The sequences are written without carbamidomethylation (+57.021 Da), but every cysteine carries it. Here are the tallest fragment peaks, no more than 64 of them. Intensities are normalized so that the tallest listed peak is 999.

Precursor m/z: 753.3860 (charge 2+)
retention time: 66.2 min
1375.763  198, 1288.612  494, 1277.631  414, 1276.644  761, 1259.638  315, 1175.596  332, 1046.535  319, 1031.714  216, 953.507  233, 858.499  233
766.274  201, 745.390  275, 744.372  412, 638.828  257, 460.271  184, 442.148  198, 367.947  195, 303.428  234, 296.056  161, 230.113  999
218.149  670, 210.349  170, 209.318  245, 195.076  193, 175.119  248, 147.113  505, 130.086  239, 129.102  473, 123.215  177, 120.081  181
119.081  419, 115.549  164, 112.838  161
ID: TQTEGMLRELEAK
Confidence: high, 99%
Elemental formula: C62H108N18O23S | Calculated mass: 1504.7555 Da | Precursor error: +1.3 ppm | Intensity explained: 56% | Bonds covered: 6 of 12 | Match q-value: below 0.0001 | From protein: Deacetylase (BATR1942_08405, A0ABN3Z9I4) | Protein positions: 185-197 | Taxon: Bacillus atrophaeus | Neutral mass: 1504.757 Da | Stretches of unproven order: T1-Q2, E4-M6, L7-E9, L10-E11
Fragment ions: 230.113 is b2; 1276.644 is y11; 218.149 is y2; 147.113 is y1; 1288.612 is b11; 129.102 is y1-18; 744.372 is precursor-18(2+); 1175.596 is y10; 1259.638 is y11-17; 638.828 is y11(2+); 130.086 is y1-17; 858.499 is y7; 460.271 is y4

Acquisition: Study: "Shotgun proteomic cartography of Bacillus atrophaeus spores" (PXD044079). The sample material stems from Bacillus atrophaeus ATCC 9372. Conditions of this sample: strain: ATCC 9372; material: spores; extract: SDS-PAGE single band, trypsin digest. Proteolytic enzyme: trypsin. MS/MS acquired on Q Exactive HF.